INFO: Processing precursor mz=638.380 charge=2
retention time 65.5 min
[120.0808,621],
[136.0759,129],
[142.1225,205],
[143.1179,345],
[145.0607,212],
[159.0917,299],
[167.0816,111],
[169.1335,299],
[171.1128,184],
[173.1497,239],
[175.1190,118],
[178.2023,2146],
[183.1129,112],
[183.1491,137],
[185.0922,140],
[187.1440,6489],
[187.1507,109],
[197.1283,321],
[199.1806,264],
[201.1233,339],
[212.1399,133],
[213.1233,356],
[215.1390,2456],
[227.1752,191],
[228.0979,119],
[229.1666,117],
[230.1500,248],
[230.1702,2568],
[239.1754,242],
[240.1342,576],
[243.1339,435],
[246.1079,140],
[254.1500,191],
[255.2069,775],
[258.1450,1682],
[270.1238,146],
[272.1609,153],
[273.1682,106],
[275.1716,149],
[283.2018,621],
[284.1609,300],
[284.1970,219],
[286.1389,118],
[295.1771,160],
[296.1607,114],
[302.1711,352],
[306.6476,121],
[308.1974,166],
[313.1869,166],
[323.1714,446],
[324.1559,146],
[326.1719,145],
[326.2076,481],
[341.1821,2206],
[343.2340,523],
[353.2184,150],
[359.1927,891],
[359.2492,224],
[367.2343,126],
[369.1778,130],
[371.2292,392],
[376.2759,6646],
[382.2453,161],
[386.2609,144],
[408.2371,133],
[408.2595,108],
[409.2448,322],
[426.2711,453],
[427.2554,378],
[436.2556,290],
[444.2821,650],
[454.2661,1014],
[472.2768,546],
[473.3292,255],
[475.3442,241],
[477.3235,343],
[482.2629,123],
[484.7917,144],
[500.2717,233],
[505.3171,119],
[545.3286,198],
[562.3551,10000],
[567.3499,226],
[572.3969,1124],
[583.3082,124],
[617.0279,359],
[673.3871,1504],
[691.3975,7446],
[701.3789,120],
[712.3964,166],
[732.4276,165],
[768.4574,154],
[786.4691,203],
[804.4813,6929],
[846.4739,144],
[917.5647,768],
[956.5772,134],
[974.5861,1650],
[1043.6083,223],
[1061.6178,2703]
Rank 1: TLSGLLEWK(tmt), probability 99%
Mods: a TMT 6/10/11-plex tag on K9 | Formula: C57[13C]4H99N12[15N]O16 | Intensity explained: 79% | Backbone bonds with an ion: 7 of 8 | Order not shown by the fragments: T1-L2
Annotated peaks: internal GL-CO (143.1179), internal SG (145.0607), immonium W (159.0917), internal GL (171.1128), internal LS-H2O (183.1129), a2 (187.1440), b2-H2O (197.1283), internal LL-CO (199.1806), internal LS (201.1233), b2 (215.1390), internal LL (227.1752), cleaved tag (230.1702), internal LSG-H2O (240.1342), internal LE (243.1339), internal LSG (258.1450), b3-H2O (284.1609), internal GLL (284.1970), b3 (302.1711), b4-H2O (341.1821), b4 (359.1927), y1-NH3 (359.2492), internal LSGL (371.2292), y1 (376.2759), a5 (444.2821), b5-H2O (454.2661), b5 (472.2768), y2-NH3 (545.3286), y2 (562.3551), b6-H2O (567.3499), y3-H2O (673.3871), y3 (691.3975), y4-H2O (786.4691), y4 (804.4813), y5 (917.5647), y6-H2O (956.5772), y6 (974.5861), y7-H2O (1043.6083), y7 (1061.6178)

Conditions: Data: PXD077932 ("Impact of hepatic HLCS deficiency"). Species of origin: Mus musculus. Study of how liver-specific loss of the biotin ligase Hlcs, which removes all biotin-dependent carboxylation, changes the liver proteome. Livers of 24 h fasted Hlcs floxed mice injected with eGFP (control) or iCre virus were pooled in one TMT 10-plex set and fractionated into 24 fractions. Sample details: run type: fraction series; material: liver; genotype: Hlcs floxed; time: 24 h fasted; tmt mix: eGFP-injected control and iCre-injected Hlcs liver knockout; fraction: 7. Digested with trypsin. Instrument and fragmentation method: Orbitrap Fusion Lumos, HCD.